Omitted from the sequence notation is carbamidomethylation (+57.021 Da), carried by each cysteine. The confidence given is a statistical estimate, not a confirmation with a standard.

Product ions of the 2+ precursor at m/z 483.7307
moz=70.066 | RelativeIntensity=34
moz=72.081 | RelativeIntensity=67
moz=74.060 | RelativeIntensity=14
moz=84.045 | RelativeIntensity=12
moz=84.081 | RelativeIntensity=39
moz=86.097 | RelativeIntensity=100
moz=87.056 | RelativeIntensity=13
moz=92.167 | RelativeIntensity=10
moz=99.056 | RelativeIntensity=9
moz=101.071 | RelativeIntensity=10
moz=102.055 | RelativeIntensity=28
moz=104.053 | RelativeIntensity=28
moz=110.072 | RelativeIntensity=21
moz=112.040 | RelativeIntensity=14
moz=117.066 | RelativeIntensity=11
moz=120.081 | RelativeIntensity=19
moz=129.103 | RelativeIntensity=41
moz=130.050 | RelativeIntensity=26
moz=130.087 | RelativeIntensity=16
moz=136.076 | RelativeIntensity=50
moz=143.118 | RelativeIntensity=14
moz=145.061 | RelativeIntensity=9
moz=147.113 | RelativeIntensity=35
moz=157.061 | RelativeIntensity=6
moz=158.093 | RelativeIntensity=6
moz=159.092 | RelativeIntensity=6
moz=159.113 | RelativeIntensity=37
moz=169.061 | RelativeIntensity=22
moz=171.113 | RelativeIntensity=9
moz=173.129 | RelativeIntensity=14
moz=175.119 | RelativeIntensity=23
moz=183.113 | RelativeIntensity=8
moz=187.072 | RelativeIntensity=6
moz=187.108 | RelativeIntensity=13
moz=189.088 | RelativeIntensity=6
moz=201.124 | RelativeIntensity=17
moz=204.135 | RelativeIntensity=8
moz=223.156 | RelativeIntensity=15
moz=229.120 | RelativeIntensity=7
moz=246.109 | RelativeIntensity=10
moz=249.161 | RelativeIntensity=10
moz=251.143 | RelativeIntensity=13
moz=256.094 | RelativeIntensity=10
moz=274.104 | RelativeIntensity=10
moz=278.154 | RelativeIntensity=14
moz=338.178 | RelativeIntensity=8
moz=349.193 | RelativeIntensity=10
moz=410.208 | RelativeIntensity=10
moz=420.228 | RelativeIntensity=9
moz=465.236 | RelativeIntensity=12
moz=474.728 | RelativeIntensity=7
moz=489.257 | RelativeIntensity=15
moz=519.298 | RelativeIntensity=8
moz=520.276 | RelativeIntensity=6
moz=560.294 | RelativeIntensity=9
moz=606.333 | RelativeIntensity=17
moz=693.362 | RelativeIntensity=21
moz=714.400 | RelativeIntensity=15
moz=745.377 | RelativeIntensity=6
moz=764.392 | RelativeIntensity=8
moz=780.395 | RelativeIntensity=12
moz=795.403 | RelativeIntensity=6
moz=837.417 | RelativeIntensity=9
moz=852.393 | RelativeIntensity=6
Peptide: (ac)-SGSSSVAAMK (99%)
PTMs: acetylation on the N-terminus | Formula: C38H67N11O16S | Species: Mus musculus | Order not fixed by the main ion series: none
Annotation:
72.081,Imm-V
84.081,Imm-K-NH3
102.055,a1
104.053,Imm-M
129.103,y1-H2O
130.050,b1
130.087,y1-NH3
147.113,y1
169.061,b2-H2O
187.072,b2
246.109,a3
256.094,b3-H2O
274.104,b3
278.154,y2
338.178,y7-H2O 2+
349.193,y3
410.208,y9-H2O 2+
420.228,y4
474.728,prec-H2O 2+
519.298,y5
606.333,y6
693.362,y7
780.395,y8
837.417,y9

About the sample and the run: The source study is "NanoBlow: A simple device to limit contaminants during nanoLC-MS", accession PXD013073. organism=Mus musculus. Whole mouse brain lysed in SDC, reduced/alkylated, trypsin digested, HLB-SPE cleanup; Easy-nLC 1000 with 7 cm C18-AQ column, 12 or 120 min gradients, Q Exactive positive mode, top-15 DDA HCD. Digestion protease: trypsin. The instrument in this experiment was Q Exactive; ions were fragmented by HCD.